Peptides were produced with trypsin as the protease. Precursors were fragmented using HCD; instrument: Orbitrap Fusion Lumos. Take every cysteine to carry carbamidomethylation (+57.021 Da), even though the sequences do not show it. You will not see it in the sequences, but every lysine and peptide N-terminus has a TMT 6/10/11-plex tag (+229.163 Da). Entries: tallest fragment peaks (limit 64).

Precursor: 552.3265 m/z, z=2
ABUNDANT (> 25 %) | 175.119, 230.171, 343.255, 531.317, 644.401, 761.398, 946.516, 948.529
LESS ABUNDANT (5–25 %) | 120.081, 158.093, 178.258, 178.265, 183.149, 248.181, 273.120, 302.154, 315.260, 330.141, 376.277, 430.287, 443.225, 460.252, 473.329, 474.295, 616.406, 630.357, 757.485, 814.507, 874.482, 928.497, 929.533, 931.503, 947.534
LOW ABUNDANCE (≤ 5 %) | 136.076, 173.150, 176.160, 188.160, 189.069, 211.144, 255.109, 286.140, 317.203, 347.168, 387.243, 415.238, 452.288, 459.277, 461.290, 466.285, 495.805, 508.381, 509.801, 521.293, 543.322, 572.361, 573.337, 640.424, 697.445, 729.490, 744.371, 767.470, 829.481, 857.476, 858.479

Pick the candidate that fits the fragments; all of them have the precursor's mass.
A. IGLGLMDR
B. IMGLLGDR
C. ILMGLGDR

B, sequence IMGLLGDR.

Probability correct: 0.99
Ion assignments: [(175.119, "y1"), (347.168, "y3"), (460.252, "y4"), (573.337, "y5"), (630.357, "y6"), (761.398, "y7"), (343.255, "b1"), (474.295, "b2"), (531.317, "b3"), (644.401, "b4"), (757.485, "b5"), (814.507, "b6"), (929.533, "b7"), (158.093, "y1-NH3"), (273.120, "y2-NH3"), (330.141, "y3-NH3"), (443.225, "y4-NH3"), (744.371, "y7-NH3"), (315.260, "a1"), (616.406, "a4"), (729.490, "a5"), (543.322, "precursor-H2O²⁺"), (189.069, "int MG"), (286.140, "int LGD"), (302.154, "int MGL"), (415.238, "int MGLL"), (230.171, "whole tag")]